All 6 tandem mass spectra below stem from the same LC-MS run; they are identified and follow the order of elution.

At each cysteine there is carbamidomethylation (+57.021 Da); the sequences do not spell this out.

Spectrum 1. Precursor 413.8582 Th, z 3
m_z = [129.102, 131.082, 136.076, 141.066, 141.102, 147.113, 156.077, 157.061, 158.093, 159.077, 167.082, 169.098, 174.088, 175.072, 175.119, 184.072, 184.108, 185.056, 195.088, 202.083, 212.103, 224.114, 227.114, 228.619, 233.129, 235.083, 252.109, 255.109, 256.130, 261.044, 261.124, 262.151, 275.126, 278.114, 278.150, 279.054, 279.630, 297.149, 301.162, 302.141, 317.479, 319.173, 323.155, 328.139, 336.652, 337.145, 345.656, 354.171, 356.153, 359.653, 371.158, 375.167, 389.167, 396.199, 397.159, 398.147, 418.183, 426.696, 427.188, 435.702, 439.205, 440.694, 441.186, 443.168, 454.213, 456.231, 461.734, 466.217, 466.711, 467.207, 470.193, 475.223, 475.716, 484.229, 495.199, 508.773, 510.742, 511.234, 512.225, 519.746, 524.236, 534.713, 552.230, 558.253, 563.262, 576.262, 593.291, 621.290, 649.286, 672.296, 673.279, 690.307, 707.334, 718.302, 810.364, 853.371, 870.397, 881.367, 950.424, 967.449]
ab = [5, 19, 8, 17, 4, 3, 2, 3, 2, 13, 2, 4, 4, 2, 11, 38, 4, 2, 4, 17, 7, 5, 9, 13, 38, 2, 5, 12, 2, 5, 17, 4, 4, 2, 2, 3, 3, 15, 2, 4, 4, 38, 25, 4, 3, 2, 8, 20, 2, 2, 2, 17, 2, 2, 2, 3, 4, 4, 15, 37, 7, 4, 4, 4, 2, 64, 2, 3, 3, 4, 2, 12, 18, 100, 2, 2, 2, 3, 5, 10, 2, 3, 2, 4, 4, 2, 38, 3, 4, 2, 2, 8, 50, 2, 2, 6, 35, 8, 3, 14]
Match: (+43.01)-ASAPYNHHGSR
ID confidence: secure, 99%
Monoisotopic mass: 1238.5541 Da
Fragment assignments: 131.082 -> internal SA-CO; 136.076 -> imm(Y); 141.066 -> internal SA-H2O; 141.102 -> internal AP-CO; 158.093 -> y1-NH3; 159.077 -> internal SA; 169.098 -> internal AP; 174.088 -> a2; 175.119 -> y1; 184.072 -> b2-H2O; 195.088 -> internal HG; 202.083 -> b2; 224.114 -> internal NH-CO; 228.619 -> y4++; 233.129 -> internal PY-CO; 252.109 -> internal NH; 255.109 -> b3-H2O; 256.130 -> internal SAP; 261.124 -> internal PY; 262.151 -> y2; 275.126 -> internal HH; 278.114 -> internal YN; 297.149 -> y5++; 301.162 -> y3-H2O; 319.173 -> y3; 323.155 -> y8+++; 345.656 -> y6-NH3++; 354.171 -> y6++; 375.167 -> internal PYN; 389.167 -> internal NHH; 426.696 -> y7-H2O++; 427.188 -> y7-NH3++; 435.702 -> y7++; 439.205 -> y4-NH3; 456.231 -> y4; 475.223 -> y8-H2O++; 475.716 -> y8-NH3++; 484.229 -> y8++; 510.742 -> y9-H2O++; 511.234 -> y9-NH3++; 512.225 -> internal PYNH; 519.746 -> y9++; 552.230 -> internal YNHH; 563.262 -> y10++; 576.262 -> y5-NH3; 593.291 -> y5; 649.286 -> internal PYNHH; 690.307 -> y6-NH3; 707.334 -> y6; 853.371 -> y7-NH3; 870.397 -> y7; 950.424 -> y8-NH3; 967.449 -> y8

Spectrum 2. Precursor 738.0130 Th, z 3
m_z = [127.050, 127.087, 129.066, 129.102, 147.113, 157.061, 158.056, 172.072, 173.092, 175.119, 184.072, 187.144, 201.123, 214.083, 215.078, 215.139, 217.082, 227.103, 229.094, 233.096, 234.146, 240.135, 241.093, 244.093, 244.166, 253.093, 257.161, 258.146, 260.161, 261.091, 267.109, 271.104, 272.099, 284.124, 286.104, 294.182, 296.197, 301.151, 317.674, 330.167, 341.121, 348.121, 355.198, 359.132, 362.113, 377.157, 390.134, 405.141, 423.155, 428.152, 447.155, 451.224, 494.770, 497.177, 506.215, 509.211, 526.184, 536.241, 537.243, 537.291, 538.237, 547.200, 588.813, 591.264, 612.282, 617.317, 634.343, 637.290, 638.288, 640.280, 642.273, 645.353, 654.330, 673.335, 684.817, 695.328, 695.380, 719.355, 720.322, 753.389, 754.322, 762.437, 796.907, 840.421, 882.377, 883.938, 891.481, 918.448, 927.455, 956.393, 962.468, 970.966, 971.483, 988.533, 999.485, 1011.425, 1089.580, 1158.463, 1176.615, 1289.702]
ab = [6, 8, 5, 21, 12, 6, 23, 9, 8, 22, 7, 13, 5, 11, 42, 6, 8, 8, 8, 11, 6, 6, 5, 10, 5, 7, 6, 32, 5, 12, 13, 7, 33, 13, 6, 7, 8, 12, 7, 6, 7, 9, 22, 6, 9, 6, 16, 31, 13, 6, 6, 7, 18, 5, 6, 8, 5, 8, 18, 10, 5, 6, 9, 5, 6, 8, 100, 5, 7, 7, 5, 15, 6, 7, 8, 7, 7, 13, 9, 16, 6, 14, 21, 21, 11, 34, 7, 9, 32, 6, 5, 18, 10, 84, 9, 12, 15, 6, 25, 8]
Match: (+43.01)-GGGGSSSSSSELSTPEKPPHQR
ID confidence: secure, 99%
Monoisotopic mass: 2211.0152 Da
Fragment assignments: 158.056 -> b2; 172.072 -> internal GGG; 175.119 -> y1; 201.123 -> internal LS; 215.078 -> b3; 217.082 -> internal SE; 227.103 -> internal PE; 240.135 -> internal EK-H2O; 258.146 -> internal EK; 272.099 -> b4; 317.674 -> y5++; 330.167 -> internal SEL; 341.121 -> b5-H2O; 355.198 -> internal PEK; 359.132 -> b5; 428.152 -> b6-H2O; 494.770 -> y8++; 537.291 -> y4; 588.813 -> y10++; 617.317 -> y5-NH3; 634.343 -> y5; 645.353 -> y11++; 753.389 -> y13++; 762.437 -> y6; 796.907 -> y14++; 840.421 -> y15++; 883.938 -> y16++; 891.481 -> y7; 918.448 -> y17-H2O++; 927.455 -> y17++; 970.966 -> y18++; 988.533 -> y8; 999.485 -> y19++; 1089.580 -> y9; 1176.615 -> y10; 1289.702 -> y11

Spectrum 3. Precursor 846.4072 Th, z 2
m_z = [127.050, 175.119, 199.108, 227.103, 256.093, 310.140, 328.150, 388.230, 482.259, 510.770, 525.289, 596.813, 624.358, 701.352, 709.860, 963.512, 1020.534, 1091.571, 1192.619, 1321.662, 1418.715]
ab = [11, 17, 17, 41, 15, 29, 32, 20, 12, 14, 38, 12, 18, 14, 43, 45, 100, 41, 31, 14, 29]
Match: (+43.01)-TEPETAGPNQVHNVR
ID confidence: secure, 99%
Monoisotopic mass: 1690.8023 Da
Fragment assignments: 175.119 -> y1; 199.108 -> internal EP-CO; 227.103 -> internal EP; 256.093 -> b2-H2O; 310.140 -> internal PET-H2O; 328.150 -> internal PET; 388.230 -> y3; 482.259 -> y8++; 510.770 -> y9++; 525.289 -> y4; 596.813 -> y11++; 624.358 -> y5; 701.352 -> y13-NH3++; 709.860 -> y13++; 963.512 -> y8; 1020.534 -> y9; 1091.571 -> y10; 1192.619 -> y11; 1321.662 -> y12; 1418.715 -> y13

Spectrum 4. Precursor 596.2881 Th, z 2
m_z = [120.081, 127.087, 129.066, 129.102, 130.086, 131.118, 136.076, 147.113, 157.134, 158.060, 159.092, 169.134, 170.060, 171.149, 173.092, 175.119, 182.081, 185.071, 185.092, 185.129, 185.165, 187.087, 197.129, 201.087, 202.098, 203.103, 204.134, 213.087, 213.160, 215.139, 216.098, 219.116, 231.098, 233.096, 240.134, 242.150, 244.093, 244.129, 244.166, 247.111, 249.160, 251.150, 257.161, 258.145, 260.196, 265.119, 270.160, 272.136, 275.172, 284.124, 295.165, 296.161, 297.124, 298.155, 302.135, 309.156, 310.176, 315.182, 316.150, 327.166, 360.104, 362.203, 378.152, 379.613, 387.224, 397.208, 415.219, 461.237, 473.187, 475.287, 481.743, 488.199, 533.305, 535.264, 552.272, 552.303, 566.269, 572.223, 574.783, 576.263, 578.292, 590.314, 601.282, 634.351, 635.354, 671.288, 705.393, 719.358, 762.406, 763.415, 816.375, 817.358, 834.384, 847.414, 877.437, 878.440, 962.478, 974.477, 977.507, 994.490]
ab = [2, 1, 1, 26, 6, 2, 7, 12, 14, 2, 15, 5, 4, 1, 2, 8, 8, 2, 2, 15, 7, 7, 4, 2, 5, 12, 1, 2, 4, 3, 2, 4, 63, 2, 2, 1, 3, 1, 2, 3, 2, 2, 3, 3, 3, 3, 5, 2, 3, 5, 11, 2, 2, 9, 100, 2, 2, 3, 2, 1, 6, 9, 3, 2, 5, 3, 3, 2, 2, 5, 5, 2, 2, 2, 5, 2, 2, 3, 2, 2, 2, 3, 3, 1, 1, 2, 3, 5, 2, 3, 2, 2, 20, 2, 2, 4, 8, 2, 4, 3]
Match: (+43.01)-WKDEDISQK
ID confidence: secure, 99%
Monoisotopic mass: 1190.5568 Da
Fragment assignments: 129.102 -> y1-H2O; 130.086 -> y1-NH3; 147.113 -> y1; 159.092 -> imm(W); 202.098 -> a1; 257.161 -> y2-H2O; 258.145 -> y2-NH3; 275.172 -> y2; 362.203 -> y3; 475.287 -> y4; 481.743 -> y8++; 590.314 -> y5; 719.358 -> y6; 816.375 -> y7-H2O; 817.358 -> y7-NH3; 834.384 -> y7; 962.478 -> y8

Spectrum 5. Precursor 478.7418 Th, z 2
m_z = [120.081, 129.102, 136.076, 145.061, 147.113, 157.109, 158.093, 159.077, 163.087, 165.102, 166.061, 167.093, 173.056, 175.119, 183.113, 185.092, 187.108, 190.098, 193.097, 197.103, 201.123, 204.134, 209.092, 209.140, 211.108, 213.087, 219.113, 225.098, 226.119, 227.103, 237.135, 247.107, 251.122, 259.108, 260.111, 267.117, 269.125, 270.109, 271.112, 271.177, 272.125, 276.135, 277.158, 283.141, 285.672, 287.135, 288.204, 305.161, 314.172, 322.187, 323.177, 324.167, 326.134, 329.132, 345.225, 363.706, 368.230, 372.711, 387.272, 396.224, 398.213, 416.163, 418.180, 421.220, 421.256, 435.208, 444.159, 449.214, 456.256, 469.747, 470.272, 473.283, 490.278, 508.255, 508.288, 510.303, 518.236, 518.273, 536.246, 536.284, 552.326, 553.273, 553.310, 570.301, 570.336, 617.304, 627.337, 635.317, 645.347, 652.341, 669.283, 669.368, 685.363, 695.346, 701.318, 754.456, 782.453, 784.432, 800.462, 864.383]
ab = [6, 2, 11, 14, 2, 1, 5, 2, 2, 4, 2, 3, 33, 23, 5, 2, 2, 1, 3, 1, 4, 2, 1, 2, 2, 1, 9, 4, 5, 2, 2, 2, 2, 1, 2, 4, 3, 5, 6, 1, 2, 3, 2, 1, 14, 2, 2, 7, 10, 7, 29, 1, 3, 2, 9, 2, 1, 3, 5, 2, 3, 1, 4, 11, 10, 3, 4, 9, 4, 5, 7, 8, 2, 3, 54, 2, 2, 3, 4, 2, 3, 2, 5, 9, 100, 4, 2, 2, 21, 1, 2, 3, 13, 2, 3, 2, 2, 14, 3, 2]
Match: (+43.01)-EVDPQGLR
ID confidence: secure, 99%
Monoisotopic mass: 955.4723 Da
Fragment assignments: 145.061 -> a1; 157.109 -> y1-H2O; 158.093 -> y1-NH3; 173.056 -> b1; 175.119 -> y1; 185.092 -> internal DP-CO; 213.087 -> internal DP; 226.119 -> internal PQ; 271.177 -> y2-NH3; 272.125 -> b2; 277.158 -> y5-NH3++; 283.141 -> internal PQG; 285.672 -> y5++; 288.204 -> y2; 345.225 -> y3; 396.224 -> internal PQGL; 456.256 -> y4-NH3; 473.283 -> y4; 553.310 -> y5-NH3; 570.336 -> y5; 669.283 -> b6; 685.363 -> y6; 784.432 -> y7

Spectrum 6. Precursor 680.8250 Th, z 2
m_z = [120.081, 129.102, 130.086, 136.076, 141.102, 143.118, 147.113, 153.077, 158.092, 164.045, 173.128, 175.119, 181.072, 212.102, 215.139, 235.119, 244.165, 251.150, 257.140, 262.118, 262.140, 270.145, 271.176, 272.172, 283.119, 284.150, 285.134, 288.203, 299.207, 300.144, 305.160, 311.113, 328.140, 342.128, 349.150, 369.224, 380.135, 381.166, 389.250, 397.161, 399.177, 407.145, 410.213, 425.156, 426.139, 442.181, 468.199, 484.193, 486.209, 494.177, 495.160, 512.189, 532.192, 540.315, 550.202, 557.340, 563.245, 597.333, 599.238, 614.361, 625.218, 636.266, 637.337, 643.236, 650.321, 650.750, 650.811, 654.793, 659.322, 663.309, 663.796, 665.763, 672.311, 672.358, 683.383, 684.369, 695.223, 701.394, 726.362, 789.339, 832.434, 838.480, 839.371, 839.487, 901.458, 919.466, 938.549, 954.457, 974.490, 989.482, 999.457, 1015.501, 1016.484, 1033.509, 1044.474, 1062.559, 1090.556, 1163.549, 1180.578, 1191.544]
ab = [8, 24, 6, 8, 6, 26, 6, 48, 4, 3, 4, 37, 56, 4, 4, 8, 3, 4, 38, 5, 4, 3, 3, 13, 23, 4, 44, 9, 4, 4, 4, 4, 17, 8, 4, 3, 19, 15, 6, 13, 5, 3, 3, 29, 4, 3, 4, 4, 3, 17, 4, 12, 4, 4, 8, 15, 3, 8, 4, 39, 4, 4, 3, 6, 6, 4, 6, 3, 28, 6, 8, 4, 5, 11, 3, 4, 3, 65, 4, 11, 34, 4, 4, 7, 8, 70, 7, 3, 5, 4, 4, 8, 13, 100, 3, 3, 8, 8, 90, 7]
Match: (+43.01)-HFNSMSGPATLR
ID confidence: secure, 99%
Monoisotopic mass: 1359.6354 Da
Fragment assignments: 120.081 -> imm(F); 153.077 -> a1; 158.092 -> y1-NH3; 175.119 -> y1; 181.072 -> b1; 215.139 -> internal TL; 262.118 -> internal FN; 270.145 -> internal PAT; 271.176 -> y2-NH3; 288.203 -> y2; 300.144 -> a2; 328.140 -> b2; 349.150 -> internal FNS; 389.250 -> y3; 425.156 -> b3-NH3; 442.181 -> b3; 512.189 -> b4-NH3; 540.315 -> y5-NH3; 557.340 -> y5; 597.333 -> y6-NH3; 614.361 -> y6; 672.311 -> precursor-NH3++; 683.383 -> y7-H2O; 684.369 -> y7-NH3; 701.394 -> y7; 832.434 -> y8; 901.458 -> y9-H2O; 919.466 -> y9; 1015.501 -> y10-H2O; 1016.484 -> y10-NH3; 1033.509 -> y10; 1163.549 -> y11-NH3; 1180.578 -> y11

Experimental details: Organism(s): Homo sapiens. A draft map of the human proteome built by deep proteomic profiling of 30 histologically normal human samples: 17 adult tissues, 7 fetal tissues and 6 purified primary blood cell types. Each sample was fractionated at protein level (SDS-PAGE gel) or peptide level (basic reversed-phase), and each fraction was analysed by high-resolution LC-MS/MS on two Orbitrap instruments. Conditions of this sample: clinical group: histologically normal; time: adult; material: CD4+ T cells; extract: basic reversed-phase peptide fractionation; method: basic reversed-phase fractionation, LTQ Orbitrap Elite; fraction: 07. The protease here was trypsin. Ions fragmented via HCD.